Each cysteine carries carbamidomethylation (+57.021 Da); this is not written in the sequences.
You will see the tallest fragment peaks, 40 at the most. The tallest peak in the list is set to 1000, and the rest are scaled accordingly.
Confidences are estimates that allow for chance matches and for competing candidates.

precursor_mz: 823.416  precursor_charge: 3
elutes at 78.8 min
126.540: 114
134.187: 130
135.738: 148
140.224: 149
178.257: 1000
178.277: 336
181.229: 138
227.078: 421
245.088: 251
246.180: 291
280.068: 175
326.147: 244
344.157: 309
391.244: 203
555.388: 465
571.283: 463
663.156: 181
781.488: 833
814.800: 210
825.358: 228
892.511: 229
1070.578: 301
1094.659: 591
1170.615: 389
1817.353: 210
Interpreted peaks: y2 (246.180) | y5 (555.388) | y7 (781.488) | y7 2+ (391.244) | y10 (1170.615) | b3 (245.088) | b4 (344.157) | b6 (571.283) | y8-NH3 (892.511) | b3-H2O (227.078) | b4-H2O (326.147)
Top candidate: (carb)-GGSVQVLEDQELTCQPEPLVVK 0.40 / anything else 0.60
Measured neutral mass: 2467.226 Da

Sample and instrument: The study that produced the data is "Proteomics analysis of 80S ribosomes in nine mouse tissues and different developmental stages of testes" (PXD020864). The sample analysed here came from Mus musculus. The study profiles the protein composition of 80S monosomes purified from nine adult mouse tissues to look for tissue-specific ribosome heterogeneity. It also profiles testes at 1, 2, 3 and 4 weeks after birth to follow ribosome composition during testis development. The digest was prepared with trypsin. Fragmentation was carried out by HCD, with Orbitrap Fusion Lumos as the instrument.